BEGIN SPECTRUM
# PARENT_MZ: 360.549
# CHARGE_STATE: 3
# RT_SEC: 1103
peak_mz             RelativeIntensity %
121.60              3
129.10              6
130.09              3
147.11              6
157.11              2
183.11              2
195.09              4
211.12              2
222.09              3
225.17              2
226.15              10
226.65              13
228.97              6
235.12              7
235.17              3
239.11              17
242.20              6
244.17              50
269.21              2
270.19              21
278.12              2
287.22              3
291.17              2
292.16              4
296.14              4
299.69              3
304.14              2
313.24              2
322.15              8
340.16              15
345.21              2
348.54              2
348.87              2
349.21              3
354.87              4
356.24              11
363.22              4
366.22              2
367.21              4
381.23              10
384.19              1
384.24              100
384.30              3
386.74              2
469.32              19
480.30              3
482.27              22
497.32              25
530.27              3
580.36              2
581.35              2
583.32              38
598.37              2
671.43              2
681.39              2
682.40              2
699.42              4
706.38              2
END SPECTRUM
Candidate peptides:
1) RLNITTHPK: high, 99%
Modified residues: none | Chemical formula: C47H82N16O13 | Monoisotopic mass: 1078.6247 Da | Measured neutral mass: 1078.625 Da | Order taken from the database: R1-L2
Annotated peaks: y(1)-H2O+ 129.10; y(1)-NH3+ 130.09; y(1)+ 147.11; internal TH-CO 211.12; y(2)-H2O+ 226.15; internal HP 235.12; internal TH 239.11; a(2)+ 242.20; y(2)+ 244.17; b(2)+ 270.19; b(5)-NH3++ 291.17; y(5)++ 292.16; b(5)++ 299.69; internal TTH-H2O 322.15; internal TTH 340.16; parent-NH3+++ 354.87; a(3)+ 356.24; y(3)-H2O+ 363.22; b(3)-H2O+ 366.22; b(3)-NH3+ 367.21; y(3)+ 381.23; b(3)+ 384.24; a(4)+ 469.32; y(4)+ 482.27; b(4)+ 497.32; b(5)-H2O+ 580.36; b(5)-NH3+ 581.35; y(5)+ 583.32; b(5)+ 598.37; b(6)+ 699.42

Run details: Conditions of this sample: organism: Metallosphaera javensis; material: whole cells; treatment: none (host monoculture). Proteolysis was carried out with trypsin. MS2 spectra: HCD, acquired on Orbitrap Exploris 480.